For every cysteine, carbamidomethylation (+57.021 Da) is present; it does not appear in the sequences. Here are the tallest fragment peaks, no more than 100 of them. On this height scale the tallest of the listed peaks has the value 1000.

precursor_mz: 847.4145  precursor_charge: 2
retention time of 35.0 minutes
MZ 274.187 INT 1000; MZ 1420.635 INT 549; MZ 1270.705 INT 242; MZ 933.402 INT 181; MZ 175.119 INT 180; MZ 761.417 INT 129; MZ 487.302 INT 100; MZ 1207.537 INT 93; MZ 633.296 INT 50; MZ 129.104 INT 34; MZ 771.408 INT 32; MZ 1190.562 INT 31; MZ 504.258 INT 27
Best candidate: RAFEEGGADLSATDVR [90%]
Modifications: none
Matched intensity: 81%
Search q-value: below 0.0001
Stretches of unproven order: R1-E4, G6-D9, L10-D14
Annotated peaks: y1 175.119, y2 274.187, b4 504.258, b5 633.296, y7 761.417, b9 933.402, y12 1190.562, b14 1420.635

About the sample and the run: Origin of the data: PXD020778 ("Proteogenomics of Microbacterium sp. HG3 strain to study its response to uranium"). The sample was sourced from Microbacterium sp. Conditions of this sample: strain: HG3. The protease here was trypsin. These spectra were measured on Q Exactive HF.